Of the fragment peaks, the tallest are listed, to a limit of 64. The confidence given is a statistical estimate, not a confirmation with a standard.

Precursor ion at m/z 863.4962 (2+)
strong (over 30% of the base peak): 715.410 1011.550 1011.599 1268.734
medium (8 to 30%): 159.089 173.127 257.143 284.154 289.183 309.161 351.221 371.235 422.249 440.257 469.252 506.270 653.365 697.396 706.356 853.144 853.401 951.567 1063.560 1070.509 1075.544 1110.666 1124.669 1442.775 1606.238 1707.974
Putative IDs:
  VLASSGTVPIAEELLAR	highly likely
Modifications: none | Precursor error: +6.1 ppm | Bond coverage: 4 of 16 | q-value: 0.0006 | Precursor neutral mass: 1724.978 Da
Interpreted peaks: 371.235 b4+; 440.257 b5-H2O+; 697.396 b8-H2O+; 715.410 b8+; 1011.599 y9+; 1110.666 y10+; 1268.734 y12+

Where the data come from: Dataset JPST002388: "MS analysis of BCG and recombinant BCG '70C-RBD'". The sample: organism: Mycobacterium bovis BCG; medium: Sauton medium; extract: SDS-PAGE gel band, in-gel trypsin digest. Enzyme used for proteolysis: trypsin. Source instrument: TripleTOF 5600.